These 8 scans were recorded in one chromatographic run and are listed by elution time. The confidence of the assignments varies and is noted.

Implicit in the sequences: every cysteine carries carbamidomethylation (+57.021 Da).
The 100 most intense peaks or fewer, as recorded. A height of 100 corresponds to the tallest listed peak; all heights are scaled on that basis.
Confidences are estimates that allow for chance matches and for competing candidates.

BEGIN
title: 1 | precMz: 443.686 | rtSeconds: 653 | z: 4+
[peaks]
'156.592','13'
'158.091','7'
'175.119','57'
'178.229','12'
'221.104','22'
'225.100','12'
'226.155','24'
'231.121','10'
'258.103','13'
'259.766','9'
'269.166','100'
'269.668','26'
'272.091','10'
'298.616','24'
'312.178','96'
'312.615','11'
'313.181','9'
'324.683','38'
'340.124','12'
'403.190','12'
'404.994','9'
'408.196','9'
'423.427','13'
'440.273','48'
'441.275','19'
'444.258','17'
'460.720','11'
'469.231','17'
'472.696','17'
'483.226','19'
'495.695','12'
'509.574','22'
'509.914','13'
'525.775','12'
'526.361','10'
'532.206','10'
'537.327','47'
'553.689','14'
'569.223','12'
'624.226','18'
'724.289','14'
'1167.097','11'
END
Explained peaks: 269.166 y4^2, 312.178 y2, 175.119 y1, 440.273 y3, 537.327 y4, 324.683 y5-H2O^2, 269.668 y4^2 isotope, 226.155 PK internal, 221.104 b2-CH4SO, 441.275 y3 isotope, 624.226 b5, 469.231 y8-H3PO4^2, 553.689 b9^2, 156.592 y2^2, 225.100 SH internal, 569.223 b10-H3PO4^2, 525.775 y9-H3PO4^2, 340.124 HDS internal, 312.615 b5^2, 313.181 y2 isotope, 158.091 y1-NH3
Call: M(ox)HDSHLSS(ph)DEPKHR
Match confidence: 55%
Also possible: M(ox)HDSHLS(ph)SDEPKHR (45%)
The site of the modification is ambiguous.
From protein: Excitatory amino acid transporter 2 (Slc1a2, P43006)

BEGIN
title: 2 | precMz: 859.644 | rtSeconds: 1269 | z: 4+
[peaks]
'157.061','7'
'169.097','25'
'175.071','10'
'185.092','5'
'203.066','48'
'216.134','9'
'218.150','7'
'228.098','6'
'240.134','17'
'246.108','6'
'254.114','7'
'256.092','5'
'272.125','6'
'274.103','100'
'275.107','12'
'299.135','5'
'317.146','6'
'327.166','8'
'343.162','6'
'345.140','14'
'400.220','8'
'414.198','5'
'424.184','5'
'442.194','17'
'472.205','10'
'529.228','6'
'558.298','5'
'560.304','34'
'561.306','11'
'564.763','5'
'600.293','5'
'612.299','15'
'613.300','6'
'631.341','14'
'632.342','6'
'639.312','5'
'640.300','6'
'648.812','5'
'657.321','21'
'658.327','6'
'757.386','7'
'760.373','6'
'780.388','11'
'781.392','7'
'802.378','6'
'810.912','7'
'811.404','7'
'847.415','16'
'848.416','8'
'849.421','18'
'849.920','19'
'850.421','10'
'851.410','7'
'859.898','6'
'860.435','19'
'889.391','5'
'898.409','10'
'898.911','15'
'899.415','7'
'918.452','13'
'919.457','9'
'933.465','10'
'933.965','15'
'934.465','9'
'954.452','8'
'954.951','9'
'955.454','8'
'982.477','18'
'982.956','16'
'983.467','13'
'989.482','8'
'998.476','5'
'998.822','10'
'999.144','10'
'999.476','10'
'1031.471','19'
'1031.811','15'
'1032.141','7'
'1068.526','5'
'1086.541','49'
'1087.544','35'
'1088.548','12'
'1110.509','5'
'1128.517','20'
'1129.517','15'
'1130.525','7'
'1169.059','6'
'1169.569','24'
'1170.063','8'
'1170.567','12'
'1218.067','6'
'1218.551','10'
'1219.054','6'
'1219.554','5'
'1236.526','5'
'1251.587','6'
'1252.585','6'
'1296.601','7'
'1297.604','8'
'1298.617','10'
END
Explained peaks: 274.103 b3, 1086.541 y12, 203.066 b2, 1087.544 y12 isotope, 560.304 y6, 169.097 AP internal, 1169.569 y13-H3PO4, 849.920 y18-H3PO4^2 isotope, 849.421 y18-H3PO4^2, 442.194 b5, 240.134 AAP internal, 847.415 y9, 933.965 y20-H3PO4^2 isotope, 898.911 y18^2 isotope, 631.341 y7, 345.140 b4, 918.452 y10, 1170.567 y13-H3PO4 isotope, 275.107 b3 isotope, 1088.548 y12 2nd isotope, 561.306 y6 isotope, 472.205 PSSAE internal, 850.421 y18-H3PO4^2 2nd isotope, 898.409 y18^2, 933.465 y20-H3PO4^2, 175.071 a2, 1298.617 y14-H3PO4, 919.457 y10 isotope, 934.465 y20-H3PO4^2 2nd isotope, 216.134 SK internal, 989.482 y11, 848.416 y9 isotope, 327.166 PAAS internal, 400.220 SKPS internal, 899.415 y18^2 2nd isotope, 218.150 y2, 254.114 PSS-H2O internal, 632.342 y7 isotope, 246.108 a3, 1169.059 y25-H3PO4^2, 317.146 a4, 529.228 PAASDS internal, 343.162 PSSA internal, 272.125 PSS internal, 414.198 a5, 185.092 PS internal, 1068.526 y12-H2O, 424.184 b5-H2O, 256.092 b3-H2O
Call: SDAAPAASDSKPSSAEPAPSSKET(ph)PAASEAPSSAAK
Match confidence: 90%
Also possible: SDAAPAASDSKPSSAEPAPSS(ph)KETPAASEAPSSAAK (5%)
The site of the modification is ambiguous.
Calculated monoisotopic mass: 3434.5362 Da
From protein: Brain acid soluble protein 1 (Basp1, Q91XV3)

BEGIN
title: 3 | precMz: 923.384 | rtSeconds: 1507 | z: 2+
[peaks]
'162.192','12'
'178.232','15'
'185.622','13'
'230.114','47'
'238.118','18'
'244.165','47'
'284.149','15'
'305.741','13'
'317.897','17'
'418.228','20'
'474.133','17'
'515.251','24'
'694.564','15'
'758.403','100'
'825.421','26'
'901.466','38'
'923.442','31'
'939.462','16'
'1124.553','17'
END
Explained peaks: 758.403 y7, 244.165 y2, 230.114 b2
Call: TQSS(ph)SCEDLPSTTQPK
Match confidence: 20%
Also possible: TQSSS(ph)CEDLPSTTQPK (20%); TQS(ph)SSCEDLPSTTQPK (20%)
The site of the modification is ambiguous.

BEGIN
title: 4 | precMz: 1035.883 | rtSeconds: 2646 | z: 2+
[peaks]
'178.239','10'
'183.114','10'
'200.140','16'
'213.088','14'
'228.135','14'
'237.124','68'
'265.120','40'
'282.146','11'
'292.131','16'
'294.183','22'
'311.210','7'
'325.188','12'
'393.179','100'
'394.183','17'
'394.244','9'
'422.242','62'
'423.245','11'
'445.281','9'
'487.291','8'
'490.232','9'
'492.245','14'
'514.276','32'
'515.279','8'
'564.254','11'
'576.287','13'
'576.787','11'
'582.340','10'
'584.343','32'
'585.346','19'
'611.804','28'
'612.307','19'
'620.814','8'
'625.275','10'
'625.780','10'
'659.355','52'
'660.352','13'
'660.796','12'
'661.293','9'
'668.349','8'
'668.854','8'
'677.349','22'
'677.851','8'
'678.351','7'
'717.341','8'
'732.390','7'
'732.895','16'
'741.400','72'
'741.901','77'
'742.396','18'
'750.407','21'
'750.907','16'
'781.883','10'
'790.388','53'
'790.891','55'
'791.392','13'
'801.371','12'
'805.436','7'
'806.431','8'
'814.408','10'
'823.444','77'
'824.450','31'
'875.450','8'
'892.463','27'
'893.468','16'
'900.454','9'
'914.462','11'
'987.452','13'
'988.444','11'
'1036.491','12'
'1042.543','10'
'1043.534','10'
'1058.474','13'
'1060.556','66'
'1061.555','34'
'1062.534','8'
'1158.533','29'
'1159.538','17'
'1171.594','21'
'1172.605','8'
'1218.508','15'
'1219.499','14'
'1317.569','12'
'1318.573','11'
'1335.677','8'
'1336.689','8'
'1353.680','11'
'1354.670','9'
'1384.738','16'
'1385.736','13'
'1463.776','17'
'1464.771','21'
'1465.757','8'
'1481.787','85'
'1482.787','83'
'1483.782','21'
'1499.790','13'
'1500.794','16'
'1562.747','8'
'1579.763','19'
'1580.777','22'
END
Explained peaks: 514.276 y5, 1218.508 y12-H3PO4, 1058.474 y11-H3PO4, 801.371 y8-H3PO4, 1317.569 y13-H3PO4, 1318.573 y13-H3PO4 isotope, 515.279 y5 isotope
Call: SNCYMVCAGESMS(ph)PGQGR
Match confidence: 60%
Also possible: SNCYMVCAGES(ph)MSPGQGR (25%)
The site of the modification is ambiguous.
From protein: Ryanodine receptor 2 (Ryr2, E9Q401)

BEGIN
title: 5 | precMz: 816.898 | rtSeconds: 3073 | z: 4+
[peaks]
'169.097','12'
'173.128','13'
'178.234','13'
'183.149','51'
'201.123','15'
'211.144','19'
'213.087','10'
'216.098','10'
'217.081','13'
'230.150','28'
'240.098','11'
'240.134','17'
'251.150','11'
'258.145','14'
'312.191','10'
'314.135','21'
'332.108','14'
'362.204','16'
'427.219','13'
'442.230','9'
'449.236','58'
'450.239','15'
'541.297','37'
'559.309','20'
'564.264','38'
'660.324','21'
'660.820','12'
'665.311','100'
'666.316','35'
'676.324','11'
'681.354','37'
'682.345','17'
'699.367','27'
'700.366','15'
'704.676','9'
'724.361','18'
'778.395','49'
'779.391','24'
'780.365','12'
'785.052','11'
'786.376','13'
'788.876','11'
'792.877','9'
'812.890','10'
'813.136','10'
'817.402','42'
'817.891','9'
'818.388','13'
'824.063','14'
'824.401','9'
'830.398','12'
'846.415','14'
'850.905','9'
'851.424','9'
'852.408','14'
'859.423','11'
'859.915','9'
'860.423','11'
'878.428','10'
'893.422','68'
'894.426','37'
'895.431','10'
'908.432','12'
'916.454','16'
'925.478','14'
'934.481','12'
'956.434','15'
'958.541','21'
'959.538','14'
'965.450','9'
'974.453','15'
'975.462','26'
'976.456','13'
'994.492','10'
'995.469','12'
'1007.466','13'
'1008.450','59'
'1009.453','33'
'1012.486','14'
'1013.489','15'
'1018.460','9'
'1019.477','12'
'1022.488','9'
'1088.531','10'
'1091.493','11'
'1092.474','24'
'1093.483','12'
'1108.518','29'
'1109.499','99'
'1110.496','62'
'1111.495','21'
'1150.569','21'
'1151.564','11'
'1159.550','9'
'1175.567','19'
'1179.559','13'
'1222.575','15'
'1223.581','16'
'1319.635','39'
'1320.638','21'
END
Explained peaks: 665.311 y6, 893.422 y8, 449.236 y4, 778.395 y7, 564.264 y5, 541.297 b5-H2O, 894.426 y8 isotope, 666.316 y6 isotope, 1108.518 y10, 699.367 b7-H3PO4, 314.135 b3-H2O, 559.309 b5, 362.204 y3, 700.366 b7-H3PO4 isotope, 1013.489 b18-H2O^2, 450.239 y4 isotope, 258.145 y2-NH3, 427.219 PTDI internal, 1007.466 y9, 1091.493 y10-NH3, 312.191 PIT internal, 213.087 b2-H2O, 895.431 y8 2nd isotope, 442.230 b4-H2O, 965.450 b17-NH3^2, 1022.488 b18^2
Call: ETTKVGT(ph)PTDIHSEKELPITNDITDSSQK
Match confidence: 75%
Also possible: ETTKVGTPT(ph)DIHSEKELPITNDITDSSQK (5%)
The site of the modification is ambiguous.

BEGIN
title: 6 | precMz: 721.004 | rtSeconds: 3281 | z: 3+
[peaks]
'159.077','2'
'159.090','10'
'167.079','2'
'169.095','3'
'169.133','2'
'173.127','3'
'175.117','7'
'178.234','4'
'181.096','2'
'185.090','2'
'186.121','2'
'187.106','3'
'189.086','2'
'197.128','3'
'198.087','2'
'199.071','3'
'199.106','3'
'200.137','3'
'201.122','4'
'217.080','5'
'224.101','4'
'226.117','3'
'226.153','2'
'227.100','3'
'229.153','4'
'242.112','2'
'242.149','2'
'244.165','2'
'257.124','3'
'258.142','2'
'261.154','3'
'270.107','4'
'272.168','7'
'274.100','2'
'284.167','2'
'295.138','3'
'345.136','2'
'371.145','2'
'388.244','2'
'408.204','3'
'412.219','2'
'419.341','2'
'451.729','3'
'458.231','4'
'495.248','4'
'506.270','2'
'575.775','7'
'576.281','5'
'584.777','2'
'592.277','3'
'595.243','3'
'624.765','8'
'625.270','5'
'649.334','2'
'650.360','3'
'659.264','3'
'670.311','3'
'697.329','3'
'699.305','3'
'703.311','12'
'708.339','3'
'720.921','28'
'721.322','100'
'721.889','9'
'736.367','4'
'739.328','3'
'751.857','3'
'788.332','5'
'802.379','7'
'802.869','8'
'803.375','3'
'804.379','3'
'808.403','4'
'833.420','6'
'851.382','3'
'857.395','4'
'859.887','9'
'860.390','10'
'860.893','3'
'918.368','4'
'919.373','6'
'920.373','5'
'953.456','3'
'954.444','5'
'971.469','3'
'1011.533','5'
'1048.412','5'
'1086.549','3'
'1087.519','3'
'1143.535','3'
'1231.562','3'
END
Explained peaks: 624.765 y11^2, 575.775 y11-H3PO4^2, 175.117 y1, 272.168 y2, 625.270 y11^2 isotope, 217.080 b2, 576.281 y11-H3PO4^2 isotope, 458.231 y4, 199.071 b2-H2O, 670.311 y6, 274.100 b3, 345.136 b4, 189.086 a2
Call: SEGALQVLDPGSRT(ph)PDGEPR
Match confidence: 65%
Also possible: SEGALQVLDPGS(ph)RTPDGEPR (25%)
The site of the modification is ambiguous.
From protein: KN motif and ankyrin repeat domain-containing protein 3 (Kank3, Q9Z1P7)

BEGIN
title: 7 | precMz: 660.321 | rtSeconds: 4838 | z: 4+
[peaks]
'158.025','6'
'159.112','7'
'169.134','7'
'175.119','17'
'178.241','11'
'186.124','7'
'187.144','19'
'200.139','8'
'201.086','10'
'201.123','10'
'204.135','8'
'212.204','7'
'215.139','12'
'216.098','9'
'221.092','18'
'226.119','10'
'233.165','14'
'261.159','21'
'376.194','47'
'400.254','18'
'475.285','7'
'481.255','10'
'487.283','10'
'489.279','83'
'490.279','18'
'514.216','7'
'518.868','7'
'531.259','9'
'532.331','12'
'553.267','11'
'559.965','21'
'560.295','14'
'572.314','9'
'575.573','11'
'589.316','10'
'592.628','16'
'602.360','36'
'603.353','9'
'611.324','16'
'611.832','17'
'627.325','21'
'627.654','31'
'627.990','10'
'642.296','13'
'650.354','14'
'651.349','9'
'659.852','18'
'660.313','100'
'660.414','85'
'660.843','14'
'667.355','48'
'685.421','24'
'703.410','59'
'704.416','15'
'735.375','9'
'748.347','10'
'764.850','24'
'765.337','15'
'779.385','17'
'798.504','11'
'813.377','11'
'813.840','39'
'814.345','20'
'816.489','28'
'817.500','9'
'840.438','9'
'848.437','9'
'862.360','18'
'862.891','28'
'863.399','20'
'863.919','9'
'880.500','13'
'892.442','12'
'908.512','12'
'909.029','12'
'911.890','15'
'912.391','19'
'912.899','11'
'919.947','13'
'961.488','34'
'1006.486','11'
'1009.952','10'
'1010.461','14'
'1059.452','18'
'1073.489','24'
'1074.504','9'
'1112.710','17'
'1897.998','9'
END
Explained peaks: 489.279 y4, 703.410 y6, 667.355 b7-H3PO4, 376.194 y3, 813.840 b14^2, 602.360 y5, 862.891 b16-H3PO4^2, 816.489 y7, 1073.489 b10-H3PO4, 764.850 b14-H3PO4^2, 863.399 b16-H3PO4^2 isotope, 814.345 b14^2 isotope, 187.144 LT-CO internal, 912.391 b16^2 isotope, 862.360 b15^2, 490.279 y4 isotope, 175.119 y1, 911.890 b16^2, 765.337 b7, 704.416 y6 isotope, 1010.461 b18-NH3^2, 215.139 LT internal, 813.377 b15-H3PO4^2, 912.899 b16^2 2nd isotope, 1009.952 b18-H2O^2, 226.119 PQ internal, 201.123 LS internal
Call: APTTRGT(ph)PQT(ph)PKDDPVLTLLSNR
Match confidence: 50%
Also possible: APT(ph)TRGTPQT(ph)PKDDPVLTLLSNR (20%); APTT(ph)RGTPQT(ph)PKDDPVLTLLSNR (15%)
The site of the modification is ambiguous.
From protein: Metal transporter CNNM1 (Cnnm1, Q0GA42)

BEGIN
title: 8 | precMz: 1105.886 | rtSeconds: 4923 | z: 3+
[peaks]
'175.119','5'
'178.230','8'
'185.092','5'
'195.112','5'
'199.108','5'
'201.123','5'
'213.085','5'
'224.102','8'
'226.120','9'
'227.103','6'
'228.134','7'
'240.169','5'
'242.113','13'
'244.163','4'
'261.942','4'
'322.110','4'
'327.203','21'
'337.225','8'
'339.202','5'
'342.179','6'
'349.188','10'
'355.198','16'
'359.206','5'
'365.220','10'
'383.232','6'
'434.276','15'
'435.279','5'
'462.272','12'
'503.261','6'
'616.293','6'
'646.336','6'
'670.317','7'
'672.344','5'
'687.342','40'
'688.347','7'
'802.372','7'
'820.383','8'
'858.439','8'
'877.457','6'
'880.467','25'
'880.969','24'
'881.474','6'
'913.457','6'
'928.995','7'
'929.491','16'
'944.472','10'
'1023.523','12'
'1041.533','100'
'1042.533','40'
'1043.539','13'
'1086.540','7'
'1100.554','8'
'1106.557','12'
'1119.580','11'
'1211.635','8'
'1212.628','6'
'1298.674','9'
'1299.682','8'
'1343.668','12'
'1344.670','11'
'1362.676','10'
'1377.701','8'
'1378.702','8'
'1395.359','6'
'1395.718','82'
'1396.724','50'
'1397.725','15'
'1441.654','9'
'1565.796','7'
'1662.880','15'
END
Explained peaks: 1041.533 y11, 1395.718 y15, 1396.724 y15 isotope, 1042.533 y11 isotope, 687.342 y7, 880.467 y19^2, 880.969 y19^2 isotope, 355.198 GLPS internal, 1662.880 y18, 1397.725 y15 2nd isotope, 1043.539 y11 2nd isotope, 242.113 PSG internal, 462.272 PPPGL internal, 1023.523 y11-H2O, 365.220 PPGL internal, 944.472 y10, 349.188 PPPG internal, 1441.654 b14-H2O, 1298.674 y14, 224.102 PSG-H2O internal, 1211.635 y13, 1299.682 y14 isotope, 1377.701 y15-H2O, 1378.702 y15-H2O isotope, 688.347 y7 isotope, 228.134 b2, 670.317 y7-NH3, 928.995 y20^2, 1086.540 y24-NH3^2, 881.474 y19^2 2nd isotope, 1212.628 y13 isotope, 503.261 y5, 342.179 b3, 359.206 y3, 175.119 y1, 185.092 SP internal, 195.112 PP internal
Call: LNNLS(ph)PASHLASSSPPPGLPSGLPSGLPSGSPSR
Match confidence: 65%
Also possible: LNNLSPAS(ph)HLASSSPPPGLPSGLPSGLPSGSPSR (10%); LNNLSPASHLASSS(ph)PPPGLPSGLPSGLPSGSPSR (5%); LNNLSPASHLAS(ph)SSPPPGLPSGLPSGLPSGSPSR (5%)
The site of the modification is ambiguous.
From protein: SRC kinase signaling inhibitor 1 (Srcin1, Q9QWI6)

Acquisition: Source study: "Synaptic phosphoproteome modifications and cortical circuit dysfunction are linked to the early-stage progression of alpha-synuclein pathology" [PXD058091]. The material is from Mus musculus. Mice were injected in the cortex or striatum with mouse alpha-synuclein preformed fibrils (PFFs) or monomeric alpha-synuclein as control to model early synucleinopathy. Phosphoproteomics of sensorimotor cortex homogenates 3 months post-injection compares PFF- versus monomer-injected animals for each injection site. Recorded for this sample: strain: C57; material: sensorimotor cortex homogenate; treatment: alpha-synuclein preformed fibrils; time: 3 months post-injection; extract: phosphopeptide enrichment (PolyMAC). Digested with trypsin. The instrument in this experiment was Orbitrap Fusion Lumos; ions were fragmented by HCD.